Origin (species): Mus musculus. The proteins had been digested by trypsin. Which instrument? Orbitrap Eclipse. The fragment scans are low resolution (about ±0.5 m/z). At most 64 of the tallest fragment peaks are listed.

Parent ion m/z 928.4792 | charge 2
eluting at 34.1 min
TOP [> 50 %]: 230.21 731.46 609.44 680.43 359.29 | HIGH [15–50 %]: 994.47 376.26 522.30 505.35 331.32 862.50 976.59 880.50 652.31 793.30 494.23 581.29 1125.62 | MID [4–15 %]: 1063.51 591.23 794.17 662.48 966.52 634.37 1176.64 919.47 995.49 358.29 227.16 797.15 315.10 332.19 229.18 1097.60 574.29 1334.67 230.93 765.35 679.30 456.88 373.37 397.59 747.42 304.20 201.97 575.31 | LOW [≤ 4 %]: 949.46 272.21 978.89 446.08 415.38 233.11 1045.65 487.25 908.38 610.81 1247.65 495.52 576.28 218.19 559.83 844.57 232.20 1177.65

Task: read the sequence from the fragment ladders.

For the precursor at m/z 928.4792 in charge state 2+, the neutral mass is 1854.944 Da.

The y ions, taken from the C-terminus, build up from water plus a proton (19.018):
y1 376.26: +357.24 = K(+229.16)
y2 505.35: +129.09 = E
y3 634.37: +129.02 = E
y4 731.46: +97.09 = P
y5 862.50: +131.04 = M
y6 976.59: +114.09 = N
y7 1063.51: +86.92 = S
y8 1176.64: +113.13 = L/I
y9 1247.65: +71.01 = A
Gap between the last y ion and the whole peptide (MH+): 608.30 = a gap, not read here

b ions: N-terminus first, starting mass one proton (1.007):
b1 359.29: +358.28 = E with the terminal +229.16
b2 522.30: +163.01 = Y
b3 609.44: +87.14 = S
b4 680.43: +70.99 = A
b5 793.30: +112.87 = L/I
b6 880.50: +87.20 = S
b7 994.47: +113.97 = N
b8 1125.62: +131.15 = M

The spectrum is assigned to [+229.1629]-EYSALSNMPEEK[+229.1629], calculated mass 1854.944 Da. These steps cannot tell L from I.

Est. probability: 0.99
Annotated peaks: {"376.26": "y1", "505.35": "y2", "634.37": "y3", "731.46": "y4", "862.50": "y5", "976.59": "y6", "1063.51": "y7", "1176.64": "y8", "1247.65": "y9", "359.29": "b1", "522.30": "b2", "609.44": "b3", "680.43": "b4", "793.30": "b5", "880.50": "b6", "994.47": "b7", "1125.62": "b8", "358.29": "y1-H2O", "487.25": "y2-H2O", "844.57": "y5-H2O", "1045.65": "y7-H2O", "591.23": "b3-H2O", "662.48": "b4-H2O", "331.32": "a1", "494.23": "a2", "581.29": "a3", "652.31": "a4", "966.52": "a7", "1097.60": "a8", "919.47": "prec-H2O++", "794.17": "b5 isotope", "995.49": "b7 isotope", "1177.65": "y8 isotope"}